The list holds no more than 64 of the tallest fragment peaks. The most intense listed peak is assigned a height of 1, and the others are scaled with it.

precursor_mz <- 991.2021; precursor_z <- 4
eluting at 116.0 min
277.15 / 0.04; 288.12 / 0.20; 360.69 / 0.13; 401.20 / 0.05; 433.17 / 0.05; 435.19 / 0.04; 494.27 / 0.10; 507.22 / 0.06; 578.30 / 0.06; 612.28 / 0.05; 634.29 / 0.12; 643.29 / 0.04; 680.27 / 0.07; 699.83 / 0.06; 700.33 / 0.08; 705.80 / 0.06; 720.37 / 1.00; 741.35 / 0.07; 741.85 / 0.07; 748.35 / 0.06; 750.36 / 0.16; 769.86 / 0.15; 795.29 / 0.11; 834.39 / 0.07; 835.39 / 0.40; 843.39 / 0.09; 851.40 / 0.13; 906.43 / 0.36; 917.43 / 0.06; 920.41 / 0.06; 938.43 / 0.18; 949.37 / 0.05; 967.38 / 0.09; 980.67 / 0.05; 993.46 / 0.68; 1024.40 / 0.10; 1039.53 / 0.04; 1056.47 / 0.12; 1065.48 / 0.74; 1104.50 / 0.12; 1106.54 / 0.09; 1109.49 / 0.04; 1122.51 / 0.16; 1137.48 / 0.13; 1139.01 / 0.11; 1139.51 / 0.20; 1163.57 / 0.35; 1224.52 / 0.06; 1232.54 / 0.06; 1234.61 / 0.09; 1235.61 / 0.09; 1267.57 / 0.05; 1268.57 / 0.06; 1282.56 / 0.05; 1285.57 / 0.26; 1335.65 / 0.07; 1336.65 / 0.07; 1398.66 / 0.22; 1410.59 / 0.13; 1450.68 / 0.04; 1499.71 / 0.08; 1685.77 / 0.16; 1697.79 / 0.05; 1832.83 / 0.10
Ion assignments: 277.15 is b2 | 288.12 is int TGE | 360.69 is y6++ | 401.20 is int LTGE | 433.17 is int PGDY | 435.19 is int SPSY | 494.27 is y4 | 578.30 is b5 | 680.27 is int PGDYGW(+3.99) | 720.37 is y6 | 835.39 is y7 | 851.40 is b8 | 906.43 is y8 | 920.41 is b9-H2O | 938.43 is b9 | 993.46 is y9 | 1056.47 is y20-H2O++ | 1065.48 is y20++ | 1104.50 is b11-H2O | 1106.54 is y10 | 1122.51 is b11 | 1139.01 is y21++ | 1139.51 is y21++ iso1 | 1163.57 is y11 | 1234.61 is y12 | 1235.61 is y12 iso1 | 1267.57 is b12-H2O | 1268.57 is b12-H2O iso1 | 1282.56 is y24++ | 1285.57 is b12 | 1335.65 is y13 | 1336.65 is y13 iso1 | 1398.66 is b13 | 1450.68 is y14 | 1499.71 is b14 | 1685.77 is b16 | 1697.79 is y16 | 1832.83 is b17
Peptide matches:
#1 YLGPFSGESPSYLTGEFPGDYGW(+3.99)DTAGLSADPETFAR, 0.85
Monoisotopic mass: 3960.7643 Da; Mass error: +3.8 ppm; Intensity explained: 77%; Cleavages seen: 21 of 36; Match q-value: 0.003; Order taken from the database: Y1-L2, G3-F5, S6-E8, P10-S11, G15-E16, P18-Y21, G22-W23, P32-E33, T34-R37

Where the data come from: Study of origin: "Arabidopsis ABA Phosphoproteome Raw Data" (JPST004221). The biological source of the sample is Arabidopsis thaliana. The peptides come from proteins digested with trypsin. Setup: Q Exactive, HCD.